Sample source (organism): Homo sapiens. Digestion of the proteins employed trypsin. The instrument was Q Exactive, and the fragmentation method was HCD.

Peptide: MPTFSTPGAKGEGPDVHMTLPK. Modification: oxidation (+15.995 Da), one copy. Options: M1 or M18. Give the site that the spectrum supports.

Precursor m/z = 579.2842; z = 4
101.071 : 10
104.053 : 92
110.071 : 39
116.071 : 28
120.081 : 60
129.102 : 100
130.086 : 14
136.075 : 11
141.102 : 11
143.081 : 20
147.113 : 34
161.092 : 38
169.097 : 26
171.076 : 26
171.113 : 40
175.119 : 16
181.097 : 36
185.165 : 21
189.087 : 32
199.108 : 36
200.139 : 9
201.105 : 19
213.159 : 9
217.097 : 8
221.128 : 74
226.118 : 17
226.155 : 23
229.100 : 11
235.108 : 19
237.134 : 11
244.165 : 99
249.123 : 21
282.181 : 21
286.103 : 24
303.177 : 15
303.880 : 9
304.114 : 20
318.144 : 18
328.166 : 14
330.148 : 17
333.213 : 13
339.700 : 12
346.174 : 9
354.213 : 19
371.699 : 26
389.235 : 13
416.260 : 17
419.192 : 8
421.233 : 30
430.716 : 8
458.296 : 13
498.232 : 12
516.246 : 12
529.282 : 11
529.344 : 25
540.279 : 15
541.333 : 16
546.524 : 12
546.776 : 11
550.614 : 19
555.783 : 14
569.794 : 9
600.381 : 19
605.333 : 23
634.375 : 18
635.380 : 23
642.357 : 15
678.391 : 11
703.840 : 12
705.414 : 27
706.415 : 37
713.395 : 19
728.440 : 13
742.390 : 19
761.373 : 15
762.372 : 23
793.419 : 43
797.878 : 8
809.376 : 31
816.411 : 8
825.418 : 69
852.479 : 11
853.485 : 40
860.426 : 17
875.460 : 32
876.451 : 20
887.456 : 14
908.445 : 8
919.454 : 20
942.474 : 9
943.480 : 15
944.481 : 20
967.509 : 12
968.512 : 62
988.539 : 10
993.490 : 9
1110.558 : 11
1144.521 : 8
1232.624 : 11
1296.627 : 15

It sits on M18: MPTFSTPGAKGEGPDVHM[+15.9949]TLPK. What is seen for y(6)++ at 371.699, y(7)++ at 421.233 and y(16)++ at 825.418 fits M18 and does not fit M1.

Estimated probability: 99%
Fragment matches: 104.053 (imm M); 110.071 (imm H); 120.081 (imm F); 129.102 (y(1)-H2O); 130.086 (y(1)-NH3); 147.113 (y(1)); 201.105 (a(2)); 226.118 (internal PGA); 226.155 (y(2)-H2O); 229.100 (b(2)); 244.165 (y(2)); 328.166 (internal PTF-H2O); 330.148 (b(3)); 339.700 (y(6)-CH4SO++); 346.174 (internal PTF); 354.213 (internal PGAK); 371.699 (y(6)++); 389.235 (y(7)-CH4SO++); 421.233 (y(7)++); 458.296 (y(4)); 540.279 (internal PGAKGE); 541.333 (y(5)-CH4SO); 546.524 (y(21)++++); 546.776 (y(10)-H2O++); 550.614 (y(16)+++); 555.783 (y(10)++); 605.333 (y(5)); 678.391 (y(6)-CH4SO); 742.390 (y(6)); 793.419 (y(16)-CH4SO++); 816.411 (y(16)-H2O++); 825.418 (y(16)++); 887.456 (y(18)-CH4SO++); 919.454 (y(18)++); 1110.558 (y(10)); 1232.624 (y(12)-CH4SO); 1296.627 (y(12))